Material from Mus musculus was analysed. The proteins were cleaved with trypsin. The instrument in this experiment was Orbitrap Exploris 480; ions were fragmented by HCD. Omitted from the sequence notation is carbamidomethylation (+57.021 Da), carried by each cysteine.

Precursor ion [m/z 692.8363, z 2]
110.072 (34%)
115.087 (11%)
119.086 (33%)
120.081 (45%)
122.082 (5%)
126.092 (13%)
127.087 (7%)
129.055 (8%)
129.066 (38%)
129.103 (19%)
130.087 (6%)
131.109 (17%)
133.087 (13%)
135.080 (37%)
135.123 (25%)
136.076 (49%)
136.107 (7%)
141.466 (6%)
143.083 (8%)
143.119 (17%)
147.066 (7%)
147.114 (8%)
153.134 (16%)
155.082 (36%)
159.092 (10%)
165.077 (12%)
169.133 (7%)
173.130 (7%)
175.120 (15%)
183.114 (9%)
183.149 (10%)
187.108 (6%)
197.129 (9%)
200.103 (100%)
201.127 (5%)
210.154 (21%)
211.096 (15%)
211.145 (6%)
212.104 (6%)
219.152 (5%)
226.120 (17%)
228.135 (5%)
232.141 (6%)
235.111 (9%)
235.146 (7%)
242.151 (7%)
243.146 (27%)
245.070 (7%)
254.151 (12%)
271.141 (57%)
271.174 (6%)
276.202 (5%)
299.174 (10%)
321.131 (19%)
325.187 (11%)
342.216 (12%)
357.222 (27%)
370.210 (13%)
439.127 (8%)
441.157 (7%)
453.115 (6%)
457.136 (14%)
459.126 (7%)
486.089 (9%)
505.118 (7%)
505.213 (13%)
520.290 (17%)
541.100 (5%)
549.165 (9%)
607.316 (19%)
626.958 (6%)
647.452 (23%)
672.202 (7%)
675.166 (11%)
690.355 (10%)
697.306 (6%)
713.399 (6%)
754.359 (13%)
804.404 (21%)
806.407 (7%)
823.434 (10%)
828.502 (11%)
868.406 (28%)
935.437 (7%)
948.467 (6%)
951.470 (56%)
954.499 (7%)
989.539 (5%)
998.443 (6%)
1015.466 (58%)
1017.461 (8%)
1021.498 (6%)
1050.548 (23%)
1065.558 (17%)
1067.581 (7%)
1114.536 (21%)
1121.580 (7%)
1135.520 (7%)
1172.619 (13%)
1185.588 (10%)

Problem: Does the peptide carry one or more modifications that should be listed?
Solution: Yes, the peptide bears oxidation on M8 and a heavy SILAC label on K13.

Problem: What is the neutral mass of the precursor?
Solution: Take the m/z, subtract 1.00728, multiply what remains by 2, and you get 1383.658 Da.

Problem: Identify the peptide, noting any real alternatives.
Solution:
  GAAAVFNM[Oxidation]SYFGK[Label:13C(6)] (99%)

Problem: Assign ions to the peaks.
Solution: 120.081: F immonium | 129.066: b2+ | 135.123: y1-H2O+ | 136.076: Y immonium | 136.107: y1-NH3+ | 153.134: y1+ | 200.103: b3+ | 210.154: y2+ | 242.151: int(AAV) | 243.146: a4+ | 271.141: b4+ | 342.216: a5+ | 357.222: y3+ | 370.210: b5+ | 520.290: y4+ | 607.316: y5+ | 690.355: y6-CH4SO+ | 754.359: y6+ | 804.404: y7-CH4SO+ | 868.406: y7+ | 951.470: y8-CH4SO+ | 998.443: y8-NH3+ | 1015.466: y8+ | 1114.536: y9+ | 1121.580: y10-CH4SO+ | 1185.588: y10+